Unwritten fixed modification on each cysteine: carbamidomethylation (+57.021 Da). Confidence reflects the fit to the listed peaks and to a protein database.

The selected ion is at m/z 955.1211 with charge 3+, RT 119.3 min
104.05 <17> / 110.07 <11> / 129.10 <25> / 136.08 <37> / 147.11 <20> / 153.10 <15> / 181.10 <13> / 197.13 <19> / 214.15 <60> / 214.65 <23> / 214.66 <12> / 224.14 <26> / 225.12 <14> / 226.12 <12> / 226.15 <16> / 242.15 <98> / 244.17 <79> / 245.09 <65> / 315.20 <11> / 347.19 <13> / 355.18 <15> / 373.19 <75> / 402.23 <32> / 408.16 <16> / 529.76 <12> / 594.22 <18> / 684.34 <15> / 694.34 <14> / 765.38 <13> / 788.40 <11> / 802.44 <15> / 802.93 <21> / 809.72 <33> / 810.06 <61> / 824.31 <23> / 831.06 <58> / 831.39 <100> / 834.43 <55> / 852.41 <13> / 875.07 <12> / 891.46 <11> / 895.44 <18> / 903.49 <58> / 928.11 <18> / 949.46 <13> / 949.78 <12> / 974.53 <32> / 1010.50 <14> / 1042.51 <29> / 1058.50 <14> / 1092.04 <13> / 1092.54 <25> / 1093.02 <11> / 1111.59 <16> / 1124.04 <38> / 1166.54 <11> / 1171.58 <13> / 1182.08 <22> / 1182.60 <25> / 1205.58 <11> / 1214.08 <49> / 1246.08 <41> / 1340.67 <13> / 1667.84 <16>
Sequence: QLMPM[Oxidation]YGETEPQLM[Oxidation]AHAPQYISAPK
Est. probability: 99%
Runners-up: nothing close
Modifications: oxidation on M5 and oxidation on M14; Molecular formula: C126H195N31O39S3; Intensity explained: 69%; Cleavages seen: 12 of 24; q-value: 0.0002; Observed mass: 2862.341 Da; Stretches of unproven order: Q1-L2, P4-M5, G7-E10, P11-A15, P18-I21
Marked peaks: M immonium = 104.05, H immonium = 110.07, y1-18 = 129.10, Y immonium = 136.08, y1 = 147.11, a2 = 214.15, b2-18 = 224.14, b2-17 = 225.12, internal PQ = 226.12, y2-18 = 226.15, b2 = 242.15, y2 = 244.17, internal PM[Oxidation] = 245.09, y3 = 315.20, b3-18 = 355.18, b3 = 373.19, y4 = 402.23, internal PM[Oxidation]Y = 408.16, internal PM[Oxidation]YGE = 594.22, y22^3 = 831.06, y22^3+i = 831.39, y15^2 = 834.43, y8 = 903.49, y9 = 974.53, y19-64^2 = 1010.50, y19^2 = 1042.51, y20-64^2 = 1092.04, y20-64^2+i = 1092.54, y10 = 1111.59, y20^2 = 1124.04, y22-64^2 = 1214.08, y22^2 = 1246.08, y15 = 1667.84

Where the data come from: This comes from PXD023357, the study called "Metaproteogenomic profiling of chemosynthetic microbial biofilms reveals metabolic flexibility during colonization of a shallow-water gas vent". Experimental condition: organism: microbial mat metagenome (Epsilon- and Gammaproteobacteria); material: filamentous microbial biofilm; setting: shallow-water marine gas vent, about 3 m depth; extract: total protein, Laemmli buffer and urea, in-gel trypsin digest; method: label-free nanoLC-MS/MS, C18, Q Exactive HF, data-dependent acquisition. The sample was digested using trypsin.